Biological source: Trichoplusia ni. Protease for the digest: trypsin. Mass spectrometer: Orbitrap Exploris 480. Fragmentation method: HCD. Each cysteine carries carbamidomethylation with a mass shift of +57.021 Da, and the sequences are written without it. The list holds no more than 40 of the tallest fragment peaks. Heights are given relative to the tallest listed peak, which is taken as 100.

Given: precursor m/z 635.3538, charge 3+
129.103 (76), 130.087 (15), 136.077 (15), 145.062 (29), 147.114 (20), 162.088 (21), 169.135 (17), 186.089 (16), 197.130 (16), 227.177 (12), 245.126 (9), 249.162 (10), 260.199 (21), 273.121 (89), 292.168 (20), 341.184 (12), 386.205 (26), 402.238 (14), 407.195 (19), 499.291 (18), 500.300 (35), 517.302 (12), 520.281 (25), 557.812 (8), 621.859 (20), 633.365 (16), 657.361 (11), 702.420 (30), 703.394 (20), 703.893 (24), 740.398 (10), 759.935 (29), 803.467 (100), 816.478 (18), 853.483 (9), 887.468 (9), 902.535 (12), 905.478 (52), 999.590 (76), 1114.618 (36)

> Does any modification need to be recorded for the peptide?
Modifications to report: none.

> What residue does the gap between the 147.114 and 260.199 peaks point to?
A residue mass of 113.084, that of leucine or isoleucine (L/I), matches the observed gap of 113.085.

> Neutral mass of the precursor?
1903.040 Da, the result of (m/z minus 1.00728) times 3.

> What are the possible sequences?
SGQILYKDPVTGKQELK
How sure: high

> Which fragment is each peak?
y1: 147.114
y2: 260.199
y4: 517.302
y6: 702.420
y7: 803.467
y7^2+: 402.238
y8: 902.535
y9: 999.590
y9^2+: 500.300
y10: 1114.618
y10^2+: 557.812
y11^2+: 621.859
y12^2+: 703.394
y13^2+: 759.935
y14^2+: 816.478
b2: 145.062
b3: 273.121
b4: 386.205
b5: 499.291
b8: 905.478
y1-18: 129.103
y1-17: 130.087
b8-18: 887.468
a3: 245.126
internal PV-28: 169.135
internal GQ: 186.089
internal PV: 197.130
internal IL: 227.177
internal YK: 292.168
internal KDP: 341.184
internal YKD: 407.195
internal LYKD: 520.281
immonium Y: 136.077
y12^2+ 13C: 703.893

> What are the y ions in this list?
y1, y2, y4, y6, y7, y8, y9, y10, y11, y12, y13 and y14.

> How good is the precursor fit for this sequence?
Referenced to the computed m/z of 635.3544, the error is -1.0 ppm.

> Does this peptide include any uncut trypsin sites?
n = 2; after K7 and K13.